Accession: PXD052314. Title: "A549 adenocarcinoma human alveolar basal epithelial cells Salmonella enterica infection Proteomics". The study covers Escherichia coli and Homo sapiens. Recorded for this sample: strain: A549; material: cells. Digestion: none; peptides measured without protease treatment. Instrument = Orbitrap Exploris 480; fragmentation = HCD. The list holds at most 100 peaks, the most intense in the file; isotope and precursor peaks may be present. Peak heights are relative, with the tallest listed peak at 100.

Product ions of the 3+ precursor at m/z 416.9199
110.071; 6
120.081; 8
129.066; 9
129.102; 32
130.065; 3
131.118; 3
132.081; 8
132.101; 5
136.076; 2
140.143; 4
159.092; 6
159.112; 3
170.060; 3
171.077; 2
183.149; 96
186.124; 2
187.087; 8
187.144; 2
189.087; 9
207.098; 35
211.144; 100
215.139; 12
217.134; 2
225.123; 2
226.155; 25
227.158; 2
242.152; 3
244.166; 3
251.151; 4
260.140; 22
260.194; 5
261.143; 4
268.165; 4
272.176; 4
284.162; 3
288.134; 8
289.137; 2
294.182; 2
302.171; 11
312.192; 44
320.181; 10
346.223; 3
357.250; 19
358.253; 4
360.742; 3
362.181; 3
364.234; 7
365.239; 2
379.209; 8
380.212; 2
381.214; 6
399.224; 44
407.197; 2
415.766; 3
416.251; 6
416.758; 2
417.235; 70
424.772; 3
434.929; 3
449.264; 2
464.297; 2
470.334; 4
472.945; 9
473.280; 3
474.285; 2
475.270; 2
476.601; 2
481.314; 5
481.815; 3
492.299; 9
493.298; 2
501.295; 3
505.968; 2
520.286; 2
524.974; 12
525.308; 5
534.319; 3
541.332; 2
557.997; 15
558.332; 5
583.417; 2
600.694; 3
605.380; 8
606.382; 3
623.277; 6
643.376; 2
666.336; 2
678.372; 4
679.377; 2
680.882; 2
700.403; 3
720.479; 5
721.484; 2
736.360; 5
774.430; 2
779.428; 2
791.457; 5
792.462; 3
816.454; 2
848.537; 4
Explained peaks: y(1) 132.101, y(2) 260.194, y(3) 357.250, y(4) 470.334, y(5) 583.417, y(6) 720.479, y(6)^2 360.742, y(7) 848.537, y(7)^2 424.772, y(8)^2 481.314, b(2) 288.134, b(5) 666.336, b(6) 779.428, a(2) 260.140, imm(H) 110.071, imm(W) 159.092, a(2) isotope 261.143, b(2) isotope 289.137, y(3) isotope 358.253, y(8)^2 isotope 481.815, y(6) isotope 721.484
Call: TWIQHLIPKI
Posterior probability: 0.90
Competing matches: none close
Modifications: none; Calculated monoisotopic mass: 1247.7390 Da; Bonds covered: 8 of 9; Species: Homo sapiens; Measured neutral mass: 1247.738 Da; Residues the ladder does not order: T1-W2